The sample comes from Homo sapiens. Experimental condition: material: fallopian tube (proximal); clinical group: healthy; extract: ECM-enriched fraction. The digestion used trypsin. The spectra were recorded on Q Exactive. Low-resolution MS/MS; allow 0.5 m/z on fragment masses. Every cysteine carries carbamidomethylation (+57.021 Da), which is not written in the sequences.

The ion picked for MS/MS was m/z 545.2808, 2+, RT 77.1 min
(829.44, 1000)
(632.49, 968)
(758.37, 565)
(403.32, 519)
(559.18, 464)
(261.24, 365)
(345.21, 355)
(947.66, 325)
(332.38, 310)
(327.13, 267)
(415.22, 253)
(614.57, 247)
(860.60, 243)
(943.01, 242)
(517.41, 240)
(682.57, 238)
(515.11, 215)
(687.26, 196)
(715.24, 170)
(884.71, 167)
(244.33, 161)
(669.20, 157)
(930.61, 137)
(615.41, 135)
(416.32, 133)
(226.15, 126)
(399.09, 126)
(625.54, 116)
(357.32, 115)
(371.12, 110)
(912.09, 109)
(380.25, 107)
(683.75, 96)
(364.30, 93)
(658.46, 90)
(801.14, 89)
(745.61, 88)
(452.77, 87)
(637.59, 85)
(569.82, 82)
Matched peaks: 261.24 y2 +NK; 332.38 y3 +A; 403.32 y4 +A; 632.49 y6 +TQ; 745.61 y7 +L; 860.60 y8 +D; 947.66 y9 +S; 345.21 b3 +[Carbamyl]-VSD; 559.18 b5 +LT; 687.26 b6 +Q; 758.37 b7 +A; 829.44 b8 +A; 930.61 y9-NH3; 327.13 b3-H2O
Call: [Carbamyl]-VSDLTQAANK
Probability correct: 90%
Competing matches: -
Modified residues: carbamylation on the N-terminus
Molecular formula: C44H76N14O18
From protein: Desmin (DES, P17661)
Location: 300-309
Species: Homo sapiens